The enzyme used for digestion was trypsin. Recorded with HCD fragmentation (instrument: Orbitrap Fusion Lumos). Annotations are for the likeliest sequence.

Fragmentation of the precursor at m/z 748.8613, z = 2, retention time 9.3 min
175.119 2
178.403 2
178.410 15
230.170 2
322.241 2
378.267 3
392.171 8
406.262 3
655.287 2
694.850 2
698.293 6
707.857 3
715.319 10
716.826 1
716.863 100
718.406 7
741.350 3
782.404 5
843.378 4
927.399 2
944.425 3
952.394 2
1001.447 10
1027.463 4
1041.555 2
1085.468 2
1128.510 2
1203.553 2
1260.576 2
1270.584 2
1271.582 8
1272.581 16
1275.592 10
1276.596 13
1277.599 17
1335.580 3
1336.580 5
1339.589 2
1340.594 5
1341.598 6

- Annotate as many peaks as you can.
  175.119,y1 +R
392.171,y3 +GC[Carbamidomethyl]
715.319,y6 +PPE
843.378,y7 +Q
944.425,y8 +T
406.262,b1 +[TMTpro]-T
782.404,b4 +M[Oxidation]TQ
698.293,y6-NH3
927.399,y8-NH3
1027.463,y9-CH4SO
718.406,b4-CH4SO
1041.555,b7-CH4SO
378.267,a1
716.863,prec-CH4SO++

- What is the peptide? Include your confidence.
  [TMTpro]-TM[Oxidation]TQPPEGC[Carbamidomethyl]R
Match probability: 99%

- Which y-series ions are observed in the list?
  y1, y3, y6, y7 and y8.

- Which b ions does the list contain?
  b1 and b4.

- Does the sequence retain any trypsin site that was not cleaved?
  Count: 0.

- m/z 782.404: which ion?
  m/z 782.404 is due to b4, that is, the first 4 residues (TMTQ), charge 1+.